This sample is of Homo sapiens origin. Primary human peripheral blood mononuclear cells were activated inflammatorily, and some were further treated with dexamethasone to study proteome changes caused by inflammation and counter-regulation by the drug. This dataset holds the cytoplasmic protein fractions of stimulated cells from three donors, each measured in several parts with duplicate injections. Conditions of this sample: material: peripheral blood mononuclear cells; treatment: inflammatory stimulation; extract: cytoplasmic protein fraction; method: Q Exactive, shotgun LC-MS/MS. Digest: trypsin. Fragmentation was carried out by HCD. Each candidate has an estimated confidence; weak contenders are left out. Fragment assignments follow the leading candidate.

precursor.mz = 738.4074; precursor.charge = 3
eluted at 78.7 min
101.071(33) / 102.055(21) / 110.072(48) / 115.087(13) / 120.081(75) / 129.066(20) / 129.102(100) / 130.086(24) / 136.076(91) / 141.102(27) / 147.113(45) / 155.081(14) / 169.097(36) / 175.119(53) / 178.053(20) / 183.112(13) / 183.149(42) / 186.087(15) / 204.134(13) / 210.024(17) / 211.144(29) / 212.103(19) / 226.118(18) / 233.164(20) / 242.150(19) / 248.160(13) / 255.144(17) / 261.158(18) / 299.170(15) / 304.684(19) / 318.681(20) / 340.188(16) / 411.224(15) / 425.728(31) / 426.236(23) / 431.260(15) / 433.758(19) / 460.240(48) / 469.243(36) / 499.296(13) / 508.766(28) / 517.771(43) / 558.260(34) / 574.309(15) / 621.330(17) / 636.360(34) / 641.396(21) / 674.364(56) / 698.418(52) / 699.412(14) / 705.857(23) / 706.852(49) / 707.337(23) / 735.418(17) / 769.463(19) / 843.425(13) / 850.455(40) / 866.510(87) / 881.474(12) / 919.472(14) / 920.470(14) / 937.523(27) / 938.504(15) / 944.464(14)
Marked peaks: 129.102 [y1-H2O], 866.510 [y9], 698.418 [y7], 110.072 [Imm-H], 460.240 [b8-H2O(2+)], 147.113 [y1], 517.771 [b9(2+)], 183.149 [int. PL-CO], 850.455 [b7], 169.097 [int. AP], 469.243 [b8(2+)], 636.360 [b5], 101.071 [a1], 425.728 [b7(2+)], 211.144 [int. PL], 508.766 [b9-H2O(2+)], 141.102 [int. AP-CO], 130.086 [y1-NH3], 641.396 [y6], 102.055 [Imm-E], 129.066 [int. AG], 318.681 [b5(2+)], 769.463 [y8], 433.758 [y9(2+)], 226.118 [int. PAG], 735.418 [b6], 340.188 [int. PLE], 411.224 [int. PLEA], 299.170 [int. LGQ], 431.260 [y4], 574.309 [b10(2+)], 186.087 [int. GQ], 155.081 [int. GP], 919.472 [b8-H2O], 920.470 [b8-H2O 13C], 499.296 [b4]
Best hit: QRLTHVDSPLEAPAGPLGQVK 0.99
Modifications: none | Formula: C97H161N29O30 | Calculated mass: 2212.1964 Da | Precursor error: +1.8 ppm | Cleavages seen: 13 of 20 | Organism: Homo sapiens | Measured neutral mass: 2212.200 Da